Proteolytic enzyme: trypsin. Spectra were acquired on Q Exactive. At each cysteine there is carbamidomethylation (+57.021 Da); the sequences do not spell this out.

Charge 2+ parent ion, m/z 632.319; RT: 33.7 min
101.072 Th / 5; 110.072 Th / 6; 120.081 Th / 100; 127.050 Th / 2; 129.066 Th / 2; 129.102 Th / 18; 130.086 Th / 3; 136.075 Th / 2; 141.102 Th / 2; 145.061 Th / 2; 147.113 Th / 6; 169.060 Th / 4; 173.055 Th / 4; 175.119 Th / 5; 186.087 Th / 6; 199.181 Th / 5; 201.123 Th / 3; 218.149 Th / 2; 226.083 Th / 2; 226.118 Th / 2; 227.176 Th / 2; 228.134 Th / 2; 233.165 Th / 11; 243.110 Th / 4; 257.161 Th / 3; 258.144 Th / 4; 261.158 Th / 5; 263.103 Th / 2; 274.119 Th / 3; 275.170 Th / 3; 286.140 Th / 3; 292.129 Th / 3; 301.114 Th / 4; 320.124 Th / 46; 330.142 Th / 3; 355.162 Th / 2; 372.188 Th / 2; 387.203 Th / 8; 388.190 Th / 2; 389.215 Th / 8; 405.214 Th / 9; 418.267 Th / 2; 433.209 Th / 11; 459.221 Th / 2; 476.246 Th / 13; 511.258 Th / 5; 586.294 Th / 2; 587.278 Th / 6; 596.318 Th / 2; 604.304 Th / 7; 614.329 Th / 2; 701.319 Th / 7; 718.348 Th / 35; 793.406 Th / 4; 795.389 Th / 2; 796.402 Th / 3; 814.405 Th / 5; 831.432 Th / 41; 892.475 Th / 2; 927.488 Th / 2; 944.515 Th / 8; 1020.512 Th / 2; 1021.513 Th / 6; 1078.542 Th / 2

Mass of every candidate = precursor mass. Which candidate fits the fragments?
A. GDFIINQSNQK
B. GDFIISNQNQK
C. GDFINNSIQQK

Pick A, GDFIINQSNQK. Matched b and y ion counts: 11 for A, 9 for B and 7 for C.

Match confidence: 99%
Peak labels:
ion	m/z
imm. F	120.081
b3	320.124
y7	831.432
y6	718.348
y1-H2O	129.102
y4	476.246
int. FI-CO	233.165
b4	433.209
a4	405.214
y3	389.215
y8	944.515
y6-NH3	701.319
y5	604.304
y1	147.113
y5-NH3	587.278
y7-NH3	814.405
int. II-CO	199.181
int. FI	261.158
imm. Q	101.072
y2-NH3	258.144
int. NQ	243.110
b2	173.055
int. NQS	330.142
y1-NH3	130.086
a3	292.129
y2	275.170
y2-H2O	257.161
y5-H2O	586.294
y4-NH3	459.221
int. IN	228.134
int. II	227.176
y3-NH3	372.188
y8-NH3	927.488
int. DF	263.103
a2	145.061